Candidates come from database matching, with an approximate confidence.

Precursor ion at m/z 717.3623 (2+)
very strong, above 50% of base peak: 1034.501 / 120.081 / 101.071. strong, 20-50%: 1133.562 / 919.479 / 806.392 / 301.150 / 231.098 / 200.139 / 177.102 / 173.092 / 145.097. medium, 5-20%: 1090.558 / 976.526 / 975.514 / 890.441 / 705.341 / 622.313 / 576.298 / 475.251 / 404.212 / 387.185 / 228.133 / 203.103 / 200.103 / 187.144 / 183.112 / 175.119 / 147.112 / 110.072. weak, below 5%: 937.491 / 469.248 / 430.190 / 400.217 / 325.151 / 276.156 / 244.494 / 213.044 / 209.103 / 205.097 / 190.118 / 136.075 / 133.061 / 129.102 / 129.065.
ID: TAQVDLTETAQEK
How sure: 99%
Lower-ranked matches: -
PTMs: none; Chemical formula: C59H100N16O25; Monoisotopic mass: 1432.7046 Da; Matched intensity: 70%; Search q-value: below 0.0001; Observed mass: 1432.710 Da; Order not shown by the fragments: T1-A2
Fragment assignments: Q immonium = 101.071, y(1)-H2O = 129.102, a(2) = 145.097, y(1) = 147.112, b(2) = 173.092, internal AQ = 200.103, internal QV-CO = 200.139, internal TE-CO = 203.103, internal QV = 228.133, internal TE = 231.098, y(2) = 276.156, b(3) = 301.150, y(3)-NH3 = 387.185, b(4) = 400.217, y(3) = 404.212, internal ETAQ = 430.190, y(4) = 475.251, y(5) = 576.298, y(11)-H2O(2+) = 622.313, y(6) = 705.341, y(7) = 806.392, y(8) = 919.479, y(9) = 1034.501, y(10) = 1133.562

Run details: The sample was taken from Microbacterium sp. The sample: strain: HG3. Protease used: trypsin. The experiment used Q Exactive HF as its mass spectrometer.